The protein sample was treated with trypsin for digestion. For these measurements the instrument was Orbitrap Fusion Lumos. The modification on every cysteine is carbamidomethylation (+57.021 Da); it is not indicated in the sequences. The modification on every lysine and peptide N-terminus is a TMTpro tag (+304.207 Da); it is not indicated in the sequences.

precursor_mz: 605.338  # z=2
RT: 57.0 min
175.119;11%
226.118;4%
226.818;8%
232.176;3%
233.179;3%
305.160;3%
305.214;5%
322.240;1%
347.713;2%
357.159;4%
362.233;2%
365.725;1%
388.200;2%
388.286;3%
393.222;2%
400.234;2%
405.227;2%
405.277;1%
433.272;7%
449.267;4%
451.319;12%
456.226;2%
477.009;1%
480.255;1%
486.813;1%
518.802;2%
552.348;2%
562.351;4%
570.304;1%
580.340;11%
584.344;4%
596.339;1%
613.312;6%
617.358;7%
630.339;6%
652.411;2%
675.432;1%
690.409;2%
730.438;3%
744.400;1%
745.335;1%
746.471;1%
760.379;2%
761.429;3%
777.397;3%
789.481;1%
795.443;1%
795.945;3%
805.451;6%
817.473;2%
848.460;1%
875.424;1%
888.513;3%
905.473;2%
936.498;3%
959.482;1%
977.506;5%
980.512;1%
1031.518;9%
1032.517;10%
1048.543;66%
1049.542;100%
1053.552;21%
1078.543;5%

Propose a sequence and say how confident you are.
QFPQMVR (firm)

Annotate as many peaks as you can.
y1 at 175.119 | y3 at 405.227 | y5 at 630.339 | b1 at 433.272 | b2 at 580.340 | b4 at 805.451 | b5 at 936.498 | y3-NH3 at 388.200 | y5-NH3 at 613.312 | y6-NH3 at 760.379 | a1 at 405.277 | a2 at 552.348 | parent-H2O++ at 596.339 | intact tag at 305.214

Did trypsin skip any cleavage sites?
Zero missed sites.

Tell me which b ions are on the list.
b1, b2, b4 and b5.

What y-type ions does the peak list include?
y1, y3 and y5.